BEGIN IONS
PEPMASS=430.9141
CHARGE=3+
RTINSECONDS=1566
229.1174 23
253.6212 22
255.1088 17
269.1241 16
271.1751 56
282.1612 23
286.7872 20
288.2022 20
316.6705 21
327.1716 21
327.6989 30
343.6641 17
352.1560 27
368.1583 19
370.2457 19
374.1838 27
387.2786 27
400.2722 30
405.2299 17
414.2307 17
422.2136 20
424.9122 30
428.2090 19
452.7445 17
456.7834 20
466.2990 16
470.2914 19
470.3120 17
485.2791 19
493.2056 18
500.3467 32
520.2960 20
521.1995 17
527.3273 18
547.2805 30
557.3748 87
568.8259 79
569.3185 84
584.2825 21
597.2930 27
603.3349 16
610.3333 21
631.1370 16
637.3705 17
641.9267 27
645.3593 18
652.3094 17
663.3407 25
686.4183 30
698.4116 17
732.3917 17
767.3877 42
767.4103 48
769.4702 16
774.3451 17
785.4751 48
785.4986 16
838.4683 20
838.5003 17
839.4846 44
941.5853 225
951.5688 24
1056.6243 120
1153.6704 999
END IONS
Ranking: {"HPDRVEGLVLR": "99%"}
Modifications: none
Molecular formula: C56H95N19O16
Bond coverage: 9 of 10
Residues whose order the peaks leave open: L10-R11
Fragment ions: 288.20 is y2, 387.28 is y3, 500.35 is y4, 557.37 is y5, 686.42 is y6, 785.50 is y7, 941.59 is y8, 1056.62 is y9, 1153.67 is y10, 271.18 is y2-NH3, 370.25 is y3-NH3, 520.30 is y9-NH3++, 568.83 is y10-NH3++, 774.35 is b7-NH3, 424.91 is prec-H2O+++, 229.12 is internal-VE

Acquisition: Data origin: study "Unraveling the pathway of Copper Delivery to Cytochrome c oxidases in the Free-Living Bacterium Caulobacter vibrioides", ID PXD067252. This one is from Caulobacter vibrioides NA1000. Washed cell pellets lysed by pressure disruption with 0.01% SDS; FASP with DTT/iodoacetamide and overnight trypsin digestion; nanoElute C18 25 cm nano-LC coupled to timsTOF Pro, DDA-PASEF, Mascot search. Experimental condition: strain: NA1000; material: whole cells. Digestion enzyme: trypsin. The instrument was timsTOF Pro.